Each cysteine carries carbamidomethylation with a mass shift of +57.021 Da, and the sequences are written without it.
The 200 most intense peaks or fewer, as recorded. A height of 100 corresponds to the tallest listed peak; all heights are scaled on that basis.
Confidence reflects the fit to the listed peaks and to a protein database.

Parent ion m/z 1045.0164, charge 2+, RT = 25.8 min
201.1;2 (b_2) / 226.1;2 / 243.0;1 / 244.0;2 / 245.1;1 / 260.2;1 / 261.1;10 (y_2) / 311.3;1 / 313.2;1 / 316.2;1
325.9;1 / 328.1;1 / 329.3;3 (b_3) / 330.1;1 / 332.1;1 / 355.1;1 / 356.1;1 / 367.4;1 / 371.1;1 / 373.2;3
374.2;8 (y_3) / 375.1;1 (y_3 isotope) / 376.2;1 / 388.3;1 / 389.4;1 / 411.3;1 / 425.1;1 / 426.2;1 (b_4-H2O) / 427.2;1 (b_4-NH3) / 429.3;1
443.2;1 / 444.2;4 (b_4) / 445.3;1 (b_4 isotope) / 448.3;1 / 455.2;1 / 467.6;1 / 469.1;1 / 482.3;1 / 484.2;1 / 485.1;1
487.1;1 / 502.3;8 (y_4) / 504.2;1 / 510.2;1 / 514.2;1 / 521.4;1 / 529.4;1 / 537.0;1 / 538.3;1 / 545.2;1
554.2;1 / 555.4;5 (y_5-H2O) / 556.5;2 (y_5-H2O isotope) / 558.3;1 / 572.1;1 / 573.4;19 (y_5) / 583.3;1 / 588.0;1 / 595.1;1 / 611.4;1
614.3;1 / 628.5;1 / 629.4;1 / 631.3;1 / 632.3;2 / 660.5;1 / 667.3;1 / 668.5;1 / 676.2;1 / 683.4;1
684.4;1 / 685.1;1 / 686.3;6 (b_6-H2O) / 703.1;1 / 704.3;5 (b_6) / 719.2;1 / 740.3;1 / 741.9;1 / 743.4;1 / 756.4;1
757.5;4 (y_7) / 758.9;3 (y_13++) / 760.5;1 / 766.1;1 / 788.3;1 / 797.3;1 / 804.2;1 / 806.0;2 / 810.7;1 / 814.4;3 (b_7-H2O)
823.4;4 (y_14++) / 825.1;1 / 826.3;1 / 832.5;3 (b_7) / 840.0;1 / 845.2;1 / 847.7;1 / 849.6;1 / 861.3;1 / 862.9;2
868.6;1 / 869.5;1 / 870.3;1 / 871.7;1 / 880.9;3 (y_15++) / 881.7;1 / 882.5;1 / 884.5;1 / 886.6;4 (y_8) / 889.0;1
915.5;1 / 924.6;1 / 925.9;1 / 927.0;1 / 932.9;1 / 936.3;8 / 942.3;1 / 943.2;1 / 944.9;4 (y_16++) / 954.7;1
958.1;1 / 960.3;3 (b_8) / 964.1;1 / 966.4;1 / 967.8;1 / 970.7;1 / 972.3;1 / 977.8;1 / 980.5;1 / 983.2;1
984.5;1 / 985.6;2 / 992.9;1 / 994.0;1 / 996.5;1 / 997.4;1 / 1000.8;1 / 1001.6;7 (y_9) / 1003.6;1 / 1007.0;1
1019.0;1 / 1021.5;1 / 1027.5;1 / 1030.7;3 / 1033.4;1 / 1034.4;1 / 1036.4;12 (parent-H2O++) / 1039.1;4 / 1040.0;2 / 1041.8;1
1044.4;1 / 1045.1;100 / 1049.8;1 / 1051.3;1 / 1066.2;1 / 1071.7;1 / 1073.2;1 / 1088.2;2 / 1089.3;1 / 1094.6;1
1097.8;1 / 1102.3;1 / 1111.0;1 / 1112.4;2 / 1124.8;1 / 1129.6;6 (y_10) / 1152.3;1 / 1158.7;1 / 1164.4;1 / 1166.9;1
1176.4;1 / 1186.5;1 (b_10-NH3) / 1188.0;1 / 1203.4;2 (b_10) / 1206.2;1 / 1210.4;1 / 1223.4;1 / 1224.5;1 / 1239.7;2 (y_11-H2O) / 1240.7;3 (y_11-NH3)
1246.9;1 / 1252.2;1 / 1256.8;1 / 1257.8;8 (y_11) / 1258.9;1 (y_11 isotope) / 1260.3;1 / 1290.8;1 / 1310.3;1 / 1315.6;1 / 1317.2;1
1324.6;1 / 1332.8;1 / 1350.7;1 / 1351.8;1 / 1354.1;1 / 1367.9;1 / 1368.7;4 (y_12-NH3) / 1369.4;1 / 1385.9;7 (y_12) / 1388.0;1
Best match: SLQDEMQQQDEAIAKLNK 99%
Molecular formula: C86H145N25O33S
Monoisotopic mass: 2088.0157 Da
Precursor mass error: +1.2 ppm
Explained intensity: 39%
Bond coverage: 14 of 17
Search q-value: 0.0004
Protein's organism: Caenorhabditis elegans
Observed mass: 2088.018 Da

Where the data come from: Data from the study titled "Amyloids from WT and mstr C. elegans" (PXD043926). The sample analysed here came from Caenorhabditis elegans. Young adult worms homogenized in NP-40 lysis buffer, Benzonase-treated; insoluble pellet washed, amyloids recovered in water washes and salted out with 200 mM NaCl; trypsin and chymotrypsin digestion; Orbitrap Fusion Lumos LC-MS/MS. Conditions of this sample: strain: N2; genotype: wild type; material: whole worms; time: young adult; extract: amyloid enrichment (water-recovered, NaCl-precipitated insoluble fraction). Cleaved with trypsin. Acquisition details: instrument Orbitrap Fusion Lumos, fragmentation HCD. Fragments were measured at unit resolution, so match them within 0.5 m/z.